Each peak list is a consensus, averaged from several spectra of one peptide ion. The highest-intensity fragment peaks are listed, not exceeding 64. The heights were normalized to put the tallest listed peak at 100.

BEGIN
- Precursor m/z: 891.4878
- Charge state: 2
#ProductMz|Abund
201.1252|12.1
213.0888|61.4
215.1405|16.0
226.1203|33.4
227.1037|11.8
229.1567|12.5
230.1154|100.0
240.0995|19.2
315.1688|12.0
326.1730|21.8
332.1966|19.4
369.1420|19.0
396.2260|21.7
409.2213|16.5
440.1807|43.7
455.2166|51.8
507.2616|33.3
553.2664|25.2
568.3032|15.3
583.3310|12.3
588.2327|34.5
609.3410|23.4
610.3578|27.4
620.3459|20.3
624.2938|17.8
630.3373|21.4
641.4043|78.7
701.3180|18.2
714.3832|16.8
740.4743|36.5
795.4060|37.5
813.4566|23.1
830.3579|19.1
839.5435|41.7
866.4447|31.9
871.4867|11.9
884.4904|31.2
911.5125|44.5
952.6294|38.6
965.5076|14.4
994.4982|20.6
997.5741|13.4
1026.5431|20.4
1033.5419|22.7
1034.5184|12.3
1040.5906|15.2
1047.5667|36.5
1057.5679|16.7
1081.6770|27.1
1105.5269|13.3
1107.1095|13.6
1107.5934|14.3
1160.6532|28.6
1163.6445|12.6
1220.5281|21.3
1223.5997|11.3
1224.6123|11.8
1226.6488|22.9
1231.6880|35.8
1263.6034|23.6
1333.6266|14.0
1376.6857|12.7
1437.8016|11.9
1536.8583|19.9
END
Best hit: Q(-17.03)TYPDLEIVVPLVNAK
Match confidence: 0.99
Could also be: nothing close
Formula: C83H132N18O25
Monoisotopic mass: 1780.9611 Da
Bonds covered: 8 of 15
From protein: Lipid-A-disaccharide synthase (lpxB, P10441)
Residues: 221-236
Protein's organism: Escherichia coli
Order not fixed by the main ion series: Q1-T2, Y3-D5, P11-V13, N14-K16
Labelled peaks: y3 at 332.1966; y6 at 641.4043; y7 at 740.4743; y8 at 839.5435; y9 at 952.6294; y10 at 1081.6770; b2 at 213.0888; b5 at 588.2327; b6 at 701.3180; b7 at 830.3579; y2-NH3 at 201.1252; y3-NH3 at 315.1688; internal PDL at 326.1730; internal PDLE at 455.2166; internal PDLEI at 568.3032

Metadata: The analysed material came from Escherichia coli. Fragmented by HCD.